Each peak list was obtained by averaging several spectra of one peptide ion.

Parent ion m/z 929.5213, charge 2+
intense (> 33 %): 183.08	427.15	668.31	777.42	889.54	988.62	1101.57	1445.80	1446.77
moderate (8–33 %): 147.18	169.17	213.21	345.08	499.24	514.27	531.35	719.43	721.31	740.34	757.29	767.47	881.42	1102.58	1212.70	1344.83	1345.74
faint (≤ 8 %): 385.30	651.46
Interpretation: MAPITDQIVIGTSGTLIK, fairly confident
Calculated mass: 1857.0281 Da
Matched intensity: 53%
Backbone bonds with an ion: 8 of 17
Stretches of unproven order: M1-I4, D6-Q7, I10-G11, T12-S13, G14-I17
Peak labels: 147.18 -> y1; 385.30 -> a4; 514.27 -> b5; 531.35 -> y5; 719.43 -> y7; 740.34 -> b7-NH3; 757.29 -> b7; 889.54 -> y9; 988.62 -> y10; 1101.57 -> y11; 1102.58 -> y11 iso1; 1212.70 -> y12-NH3 or a12; 1344.83 -> y13; 1445.80 -> y14; 1446.77 -> y14 iso1

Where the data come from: The sample comes from Zea mays. The method of fragmentation was HCD. Fragment m/z values are accurate only to about 0.5.